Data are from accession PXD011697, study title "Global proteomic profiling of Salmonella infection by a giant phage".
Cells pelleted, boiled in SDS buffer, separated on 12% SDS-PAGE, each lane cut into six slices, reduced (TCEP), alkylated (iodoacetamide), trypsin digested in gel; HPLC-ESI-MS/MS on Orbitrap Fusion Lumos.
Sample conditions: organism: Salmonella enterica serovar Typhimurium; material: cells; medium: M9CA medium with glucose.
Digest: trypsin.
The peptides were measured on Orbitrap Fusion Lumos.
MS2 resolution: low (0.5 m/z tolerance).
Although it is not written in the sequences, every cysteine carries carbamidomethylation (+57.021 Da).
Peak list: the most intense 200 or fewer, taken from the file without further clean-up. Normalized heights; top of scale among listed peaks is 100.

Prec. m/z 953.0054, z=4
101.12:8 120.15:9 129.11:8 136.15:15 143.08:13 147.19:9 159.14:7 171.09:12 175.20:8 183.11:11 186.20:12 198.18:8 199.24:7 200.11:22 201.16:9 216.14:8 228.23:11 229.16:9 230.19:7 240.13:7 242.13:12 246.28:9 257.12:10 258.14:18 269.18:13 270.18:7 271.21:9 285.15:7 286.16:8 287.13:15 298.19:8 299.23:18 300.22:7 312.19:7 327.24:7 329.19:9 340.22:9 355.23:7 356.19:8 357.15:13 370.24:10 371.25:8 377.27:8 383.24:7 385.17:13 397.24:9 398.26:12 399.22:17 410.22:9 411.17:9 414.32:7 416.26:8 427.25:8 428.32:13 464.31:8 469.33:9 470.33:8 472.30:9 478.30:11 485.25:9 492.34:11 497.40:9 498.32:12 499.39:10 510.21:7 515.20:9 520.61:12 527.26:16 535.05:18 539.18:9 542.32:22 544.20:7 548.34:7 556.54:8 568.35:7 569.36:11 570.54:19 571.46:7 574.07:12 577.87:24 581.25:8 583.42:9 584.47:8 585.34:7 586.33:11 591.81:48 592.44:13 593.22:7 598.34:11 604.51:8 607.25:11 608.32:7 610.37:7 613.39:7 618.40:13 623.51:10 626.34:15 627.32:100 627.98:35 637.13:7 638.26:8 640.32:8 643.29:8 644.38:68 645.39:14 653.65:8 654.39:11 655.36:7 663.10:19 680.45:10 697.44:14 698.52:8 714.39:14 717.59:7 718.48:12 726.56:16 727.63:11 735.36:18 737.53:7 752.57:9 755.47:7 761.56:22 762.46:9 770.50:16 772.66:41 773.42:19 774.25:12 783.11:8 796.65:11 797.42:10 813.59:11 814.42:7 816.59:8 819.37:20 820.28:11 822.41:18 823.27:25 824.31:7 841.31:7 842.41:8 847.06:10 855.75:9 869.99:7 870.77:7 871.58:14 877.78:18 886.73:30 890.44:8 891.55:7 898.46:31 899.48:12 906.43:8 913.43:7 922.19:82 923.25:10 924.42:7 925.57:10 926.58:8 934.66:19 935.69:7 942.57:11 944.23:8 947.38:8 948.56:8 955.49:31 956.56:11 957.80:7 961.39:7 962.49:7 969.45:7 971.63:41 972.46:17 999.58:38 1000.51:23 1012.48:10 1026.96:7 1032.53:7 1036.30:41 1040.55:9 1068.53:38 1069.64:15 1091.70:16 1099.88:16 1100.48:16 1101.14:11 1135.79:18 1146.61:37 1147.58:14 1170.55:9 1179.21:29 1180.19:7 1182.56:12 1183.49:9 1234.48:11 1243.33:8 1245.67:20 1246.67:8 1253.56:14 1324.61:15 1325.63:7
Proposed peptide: VAALHDQYGINAAQSAQEVAQVADIVFGAVKPGIMVK - confident, 99%
Calculated monoisotopic mass: 3807.9982 Da | Precursor error: -1.5 ppm | Bond coverage: 26 of 36 | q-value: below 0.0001 | Observed mass: 3807.992 Da
Peak identities: immonium F (120.15); y1-H2O (129.11); immonium Y (136.15); a2 (143.08); y1 (147.19); b2 (171.09); b3 (242.13); a4 (327.24); b4 (355.23); y3 (377.27); a5 (464.31); b5 (492.34); b11^2 (591.81); b6 (607.25); y6-H2O (626.34); b12^2 or y6-NH3 (627.32); y6 (644.38); y6+i (645.39); b7 (735.36); y7-NH3 (755.47); b15^2 (770.50); y7 (772.66); b17^2 (869.99); y8 (871.58); b8 (898.46); b8+i (899.48); y18^2 (922.19); y9-NH3 or b18-H2O^2 (925.57); b18^2 (934.66); y9 (942.57); b9 (955.49); b9+i (956.56); y19^2 (971.63); y10 (999.58); y10+i (1000.51); y20^2 (1036.30); b10 (1068.53); b10+i (1069.64); y22^2 (1135.79); y11 (1146.61); y11+i (1147.58); y23^2 (1179.21); b11 (1182.56); b11+i (1183.49); y24^2 (1243.33); y12 (1245.67); y12+i (1246.67); b12 (1253.56); b13 (1324.61); b13+i (1325.63)